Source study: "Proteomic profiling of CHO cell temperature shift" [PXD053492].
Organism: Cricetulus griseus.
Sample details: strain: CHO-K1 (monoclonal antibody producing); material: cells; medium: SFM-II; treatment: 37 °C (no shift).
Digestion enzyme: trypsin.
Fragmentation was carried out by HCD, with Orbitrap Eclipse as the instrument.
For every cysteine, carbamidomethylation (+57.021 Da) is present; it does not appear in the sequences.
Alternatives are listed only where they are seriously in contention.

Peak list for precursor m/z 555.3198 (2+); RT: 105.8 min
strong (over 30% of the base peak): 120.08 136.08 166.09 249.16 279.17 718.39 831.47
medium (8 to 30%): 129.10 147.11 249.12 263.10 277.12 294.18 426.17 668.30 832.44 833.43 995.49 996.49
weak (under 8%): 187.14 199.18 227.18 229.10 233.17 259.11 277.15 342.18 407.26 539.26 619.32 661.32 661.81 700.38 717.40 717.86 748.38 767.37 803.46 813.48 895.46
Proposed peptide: KNAFASVILF
Estimated probability: 80%
Identified fragments: 120.08 -> Imm-F, 166.09 -> y1, 199.18 -> internal IL-CO, 227.18 -> internal IL, 279.17 -> y2, 619.32 -> b6, 700.38 -> b7-H2O, 718.39 -> b7, 813.48 -> b8-H2O, 831.47 -> b8